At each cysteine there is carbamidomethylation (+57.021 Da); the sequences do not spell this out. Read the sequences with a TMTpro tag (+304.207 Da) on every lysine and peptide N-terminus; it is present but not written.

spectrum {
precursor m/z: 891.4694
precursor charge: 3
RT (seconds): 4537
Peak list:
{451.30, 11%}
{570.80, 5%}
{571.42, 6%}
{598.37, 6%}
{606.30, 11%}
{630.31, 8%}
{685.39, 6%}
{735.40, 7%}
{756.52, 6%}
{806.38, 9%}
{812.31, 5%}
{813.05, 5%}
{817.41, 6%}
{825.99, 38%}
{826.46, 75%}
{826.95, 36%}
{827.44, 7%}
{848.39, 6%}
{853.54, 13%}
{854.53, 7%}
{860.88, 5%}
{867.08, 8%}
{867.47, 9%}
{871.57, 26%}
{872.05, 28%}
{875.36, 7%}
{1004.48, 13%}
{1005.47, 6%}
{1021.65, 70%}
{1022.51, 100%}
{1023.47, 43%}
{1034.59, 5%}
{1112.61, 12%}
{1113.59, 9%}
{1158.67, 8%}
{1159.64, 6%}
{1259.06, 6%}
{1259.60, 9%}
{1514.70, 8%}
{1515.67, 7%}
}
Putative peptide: GEDEASEPPAGGLHPAPLQLGLGR
Posterior probability: 0.90
Competing matches: none in contention
Protein: Fibrosin-1-like protein (FBRSL1, Q9HCM7); Location: 862-885; Taxon: Homo sapiens; Precursor neutral mass: 2671.386 Da; Order not shown by the fragments: G1-D3, S6-E7, P8-L13, P15-A16, L18-R24
Peak identities: y7 = 756.52 | y8 = 853.54 | y10 = 1021.65 | y11 = 1158.67 | y17++ = 825.99 | b3 = 606.30 | b4 = 735.40 | b5 = 806.38 | b7 = 1022.51 | b13 = 1514.70 | b7-H2O = 1004.48 | a10 = 1259.60 | y8 iso1 = 854.53 | b7-H2O iso1 = 1005.47 | b7 iso1 = 1023.47 | y11 iso1 = 1159.64 | b13 iso1 = 1515.67

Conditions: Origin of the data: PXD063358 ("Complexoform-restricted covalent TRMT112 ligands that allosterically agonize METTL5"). The sample derives from Homo sapiens. Sample details: strain: Ramos; material: cells; extract: streptavidin enrichment of probe-labelled proteins (protein-directed ABPP); method: TMT multiplex, MS3, Orbitrap; multiplexed conditions: DMSO or competitors FWG-1A, FWG-1B, FWG-2A, FWG-2B (50 µM, 3 h) followed by alkyne probes FWG-3A, FWG-3B, FWG-4A, FWG-4B (10 µM, 1 h); fraction: 05. The proteins were cleaved with trypsin. Fragmentation by CID. Fragment tolerance: 0.5 m/z.